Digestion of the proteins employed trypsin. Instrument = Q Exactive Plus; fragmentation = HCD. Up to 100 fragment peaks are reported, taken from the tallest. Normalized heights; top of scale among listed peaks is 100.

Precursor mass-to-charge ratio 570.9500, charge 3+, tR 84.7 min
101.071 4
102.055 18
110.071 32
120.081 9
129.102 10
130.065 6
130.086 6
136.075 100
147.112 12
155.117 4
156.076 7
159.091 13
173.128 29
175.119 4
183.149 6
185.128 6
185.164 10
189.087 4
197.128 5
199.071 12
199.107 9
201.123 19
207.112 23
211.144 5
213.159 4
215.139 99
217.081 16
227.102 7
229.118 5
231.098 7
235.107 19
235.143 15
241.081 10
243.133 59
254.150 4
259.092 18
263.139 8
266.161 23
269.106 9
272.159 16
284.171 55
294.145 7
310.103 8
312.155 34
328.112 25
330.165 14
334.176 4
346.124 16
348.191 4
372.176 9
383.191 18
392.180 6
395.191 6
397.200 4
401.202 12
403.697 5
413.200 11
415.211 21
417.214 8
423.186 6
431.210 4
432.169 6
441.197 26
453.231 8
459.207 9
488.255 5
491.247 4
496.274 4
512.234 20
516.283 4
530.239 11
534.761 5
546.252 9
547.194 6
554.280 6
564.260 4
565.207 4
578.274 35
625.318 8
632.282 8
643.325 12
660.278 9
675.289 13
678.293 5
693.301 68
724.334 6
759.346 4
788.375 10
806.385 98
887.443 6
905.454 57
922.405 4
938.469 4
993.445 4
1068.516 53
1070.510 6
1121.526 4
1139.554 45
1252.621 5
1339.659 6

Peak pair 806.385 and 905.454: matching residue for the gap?
gap=99.069; residue=valine (V); residue mass=99.068

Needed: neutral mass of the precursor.
Taking the proton mass 1.00728 off the m/z and then multiplying by 3 gives 1709.828 Da.

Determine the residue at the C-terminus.
K = lysine.

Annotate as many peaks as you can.
ion	m/z
Y immonium	136.075
a2	215.139
b7	806.385
y5	693.301
b2	243.133
b8	905.454
y2	284.171
y8	1068.516
y9	1139.554
y4	578.274
int. ESI-H2O	312.155
H immonium	110.071
int. SI-CO	173.128
b4-H2O	441.197
int. EES-H2O	328.112
y2-H2O	266.161
int. AY-CO	207.112
y3	415.211
int. SI	201.123
int. AY	235.107
E immonium	102.055
int. EE	259.092
int. SIA	272.159
int. ES	217.081
int. EES	346.124
int. YV-CO	235.143
int. ESI	330.165
y5-H2O	675.289
y1	147.112
int. ES-H2O	199.071
b6	643.325
int. ESIA	401.202
y1-H2O	129.102
int. EE-H2O	241.081
int. VI-CO	185.164
b7-H2O	788.375
b3	372.176
b4	459.207
int. MH	269.106
b6-H2O	625.318
int. YV	263.139
y7++	453.231
int. EE-CO	231.098
int. DYMH	547.194
y11	1339.659
int. IDY	392.180
y1-NH3	130.086
b8-H2O	887.443
int. YMH	432.169
int. IA	185.128
b5-H2O	554.280
y6++	403.697
y8++	534.761
int. ID	229.118
int. IAY	348.191
int. ES-CO	189.087
int. AYV	334.176
int. VI	213.159
y3-H2O	397.200
a4	431.210
int. SIA-H2O	254.150
int. YVID	491.247

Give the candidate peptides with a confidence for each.
IEESIAYVIDYMHK (secure)